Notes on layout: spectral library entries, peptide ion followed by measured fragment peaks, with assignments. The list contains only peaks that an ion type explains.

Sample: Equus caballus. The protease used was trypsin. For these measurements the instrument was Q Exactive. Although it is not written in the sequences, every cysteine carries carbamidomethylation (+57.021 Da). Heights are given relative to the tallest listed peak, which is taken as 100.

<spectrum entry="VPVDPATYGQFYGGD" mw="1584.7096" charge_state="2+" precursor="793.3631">
<moz>115.050 120.081 134.045 136.076 169.097 169.133 186.087 191.066 197.129 221.092 248.088 252.134 270.145 278.114 283.144 311.139 312.155 333.155 349.150 411.151 411.225 433.211 480.246 579.314 618.290 662.351 680.362 843.423 1028.503</moz>
<abundance>5 70 26 100 4 6 8 12 8 12 9 5 7 6 14 5 16 2 5 6 7 3 4 2 3 8 9 6 14</abundance>
<assignment>"internal GG" "imm(F)" "y1" "imm(Y)" "internal PA" "a2" "internal GQ" "y2" "b2" "internal YG" "y3" "internal PAT-18" "internal PAT" "internal YGG" "internal FY-28" "internal FY" "internal PVD" "internal GQF" "internal YGQ" "y4" "b4" "internal PATY" "internal PVDPA" "b6" "internal PATYGQ" "b7-18" "b7" "b8" "b10"</assignment>
</spectrum>
Conf.: 99%